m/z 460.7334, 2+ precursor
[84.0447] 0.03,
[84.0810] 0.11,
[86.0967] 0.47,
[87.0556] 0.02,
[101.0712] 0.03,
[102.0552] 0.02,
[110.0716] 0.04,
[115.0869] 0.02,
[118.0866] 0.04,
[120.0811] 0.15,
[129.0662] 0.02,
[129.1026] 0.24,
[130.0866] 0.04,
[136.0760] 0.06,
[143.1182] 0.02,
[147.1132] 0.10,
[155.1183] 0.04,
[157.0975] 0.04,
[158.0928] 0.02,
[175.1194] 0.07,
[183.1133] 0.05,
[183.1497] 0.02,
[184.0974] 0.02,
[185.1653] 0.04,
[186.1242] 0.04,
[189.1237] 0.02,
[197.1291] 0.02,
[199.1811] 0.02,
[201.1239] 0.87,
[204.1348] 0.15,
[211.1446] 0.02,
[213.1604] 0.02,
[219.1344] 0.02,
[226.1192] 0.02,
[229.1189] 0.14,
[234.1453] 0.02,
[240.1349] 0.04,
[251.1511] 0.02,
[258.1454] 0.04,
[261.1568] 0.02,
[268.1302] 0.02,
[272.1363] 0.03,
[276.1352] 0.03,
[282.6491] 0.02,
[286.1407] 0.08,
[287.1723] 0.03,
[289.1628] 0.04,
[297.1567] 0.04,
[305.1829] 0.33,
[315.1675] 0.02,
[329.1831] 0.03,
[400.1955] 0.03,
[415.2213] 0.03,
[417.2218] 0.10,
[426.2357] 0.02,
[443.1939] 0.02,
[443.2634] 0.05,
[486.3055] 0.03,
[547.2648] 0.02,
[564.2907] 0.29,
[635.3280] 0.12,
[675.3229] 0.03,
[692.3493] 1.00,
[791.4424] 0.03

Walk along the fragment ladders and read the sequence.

In neutral form, the 2+ precursor at m/z 460.7334 has a mass of 919.452 Da.

y series | from C-terminus | start H2O + H+ (19.018):
y1 175.1194: +156.1016 = R
y2 289.1628: +114.0434 = N
y3 417.2218: +128.0590 = Q
y4 564.2907: +147.0689 = F
y5 635.3280: +71.0373 = A
y6 692.3493: +57.0213 = G
Whole peptide (MH+) minus the last y ion: 228.11 = a gap, perhaps D + L/I, or E + V, or M + P

b series, N-terminal end first, starting from the mass of a proton (1.007):
b2 229.1189: +228.1116 = a gap, perhaps D + L/I, or E + V, or M + P
b3 286.1407: +57.0218 = G

What the steps support is {228.1116}GAFQNR; they leave the rest open.

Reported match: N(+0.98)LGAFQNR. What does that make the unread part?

N(+0.98)L weighs 228.111, for the gap of 228.1116.
Whole peptide: calculated 919.451 Da, measured 919.452.

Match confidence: 99%
Peaks accounted for: 175.1194 -> y(1), 289.1628 -> y(2), 417.2218 -> y(3), 564.2907 -> y(4), 282.6491 -> y(4)^2+, 635.3280 -> y(5), 692.3493 -> y(6), 229.1189 -> b(2), 286.1407 -> b(3), 158.0928 -> y(1)-17, 272.1363 -> y(2)-17, 400.1955 -> y(3)-17, 547.2648 -> y(4)-17, 675.3229 -> y(6)-17, 268.1302 -> b(3)-18, 201.1239 -> a(2), 258.1454 -> a(3), 129.0662 -> internal GA, 276.1352 -> internal FQ, 84.0447 -> Q-17 immonium, 86.0967 -> L/I immonium, 87.0556 -> N immonium, 101.0712 -> Q immonium, 120.0811 -> F immonium